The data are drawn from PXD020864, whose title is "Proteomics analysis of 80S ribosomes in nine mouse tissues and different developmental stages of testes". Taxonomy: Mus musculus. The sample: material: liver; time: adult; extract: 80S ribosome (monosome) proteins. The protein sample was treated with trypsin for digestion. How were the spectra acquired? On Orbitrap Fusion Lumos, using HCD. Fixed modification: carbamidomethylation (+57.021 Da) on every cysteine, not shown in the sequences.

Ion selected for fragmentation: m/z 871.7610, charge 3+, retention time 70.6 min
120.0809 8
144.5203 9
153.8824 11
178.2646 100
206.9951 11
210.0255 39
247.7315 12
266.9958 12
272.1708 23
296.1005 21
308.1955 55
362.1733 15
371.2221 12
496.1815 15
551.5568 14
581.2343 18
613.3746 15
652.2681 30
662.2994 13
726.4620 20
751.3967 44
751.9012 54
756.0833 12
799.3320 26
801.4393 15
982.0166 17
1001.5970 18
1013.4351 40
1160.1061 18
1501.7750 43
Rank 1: (+43.01)-DHGDLAFVDVPNDSSFQIVKNPR (0.80)
Labelled peaks:
m/z 120.0809: immonium F
m/z 272.1708: y2
m/z 296.1005: b2
m/z 362.1733: int(FVD)
m/z 581.2343: b5
m/z 613.3746: y5
m/z 652.2681: b6
m/z 662.2994: b12^2+
m/z 726.4620: y6
m/z 751.3967: y13^2+
m/z 751.9012: y13^2+ isotope
m/z 799.3320: b7
m/z 1001.5970: y8
m/z 1013.4351: b9
m/z 1501.7750: y13